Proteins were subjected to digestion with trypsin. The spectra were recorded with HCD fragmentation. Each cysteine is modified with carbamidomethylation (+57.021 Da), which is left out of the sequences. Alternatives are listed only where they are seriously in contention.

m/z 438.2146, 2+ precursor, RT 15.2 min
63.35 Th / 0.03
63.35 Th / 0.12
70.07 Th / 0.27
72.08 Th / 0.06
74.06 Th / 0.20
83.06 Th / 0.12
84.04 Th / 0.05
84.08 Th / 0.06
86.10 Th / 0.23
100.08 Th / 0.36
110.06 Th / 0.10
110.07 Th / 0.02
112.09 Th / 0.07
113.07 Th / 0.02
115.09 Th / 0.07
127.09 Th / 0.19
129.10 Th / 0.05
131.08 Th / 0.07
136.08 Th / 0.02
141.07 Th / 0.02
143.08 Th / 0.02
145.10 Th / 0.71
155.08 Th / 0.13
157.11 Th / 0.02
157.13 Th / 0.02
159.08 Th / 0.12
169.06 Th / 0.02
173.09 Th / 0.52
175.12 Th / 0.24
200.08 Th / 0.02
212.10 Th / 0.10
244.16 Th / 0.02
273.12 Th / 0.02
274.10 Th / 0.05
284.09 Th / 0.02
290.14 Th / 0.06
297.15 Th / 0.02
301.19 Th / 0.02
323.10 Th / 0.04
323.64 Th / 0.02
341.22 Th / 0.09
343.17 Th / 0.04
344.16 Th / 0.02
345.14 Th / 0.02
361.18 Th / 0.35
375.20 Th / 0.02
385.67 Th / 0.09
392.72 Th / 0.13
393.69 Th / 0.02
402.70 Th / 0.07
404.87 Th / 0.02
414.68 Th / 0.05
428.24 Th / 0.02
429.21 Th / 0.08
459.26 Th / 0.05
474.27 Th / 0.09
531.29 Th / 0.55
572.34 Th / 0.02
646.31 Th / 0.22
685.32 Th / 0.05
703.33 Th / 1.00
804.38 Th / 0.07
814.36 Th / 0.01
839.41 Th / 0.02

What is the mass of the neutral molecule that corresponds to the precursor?
From (m/z − 1.00728) × 2 we get 874.415 Da.

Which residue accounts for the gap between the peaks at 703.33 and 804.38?
It works out to 101.05, which fits threonine (T) (residue mass 101.05).

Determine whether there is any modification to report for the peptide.
No, there is none to report.

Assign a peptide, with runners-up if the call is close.
ATGDGLADR
Estimated probability: 0.99

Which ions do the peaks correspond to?
imm T 74.06
imm L/I 86.10
imm R-NH3 112.09
TG-CO internal 131.08
TG-H2O internal 141.07
a2+ 145.10
b2-H2O+ 155.08
y1-H2O+ 157.11
TG internal 159.08
b2+ 173.09
y1+ 175.12
b3-H2O+ 212.10
y2-NH3+ 273.12
TGD internal 274.10
y2+ 290.14
y3-NH3+ 344.16
b4+ 345.14
y3+ 361.18
y8-H2O++ 393.69
y8++ 402.70
precursor-H2O++ 429.21
y4+ 474.27
y5+ 531.29
y6+ 646.31
y7-H2O+ 685.32
y7+ 703.33
y8+ 804.38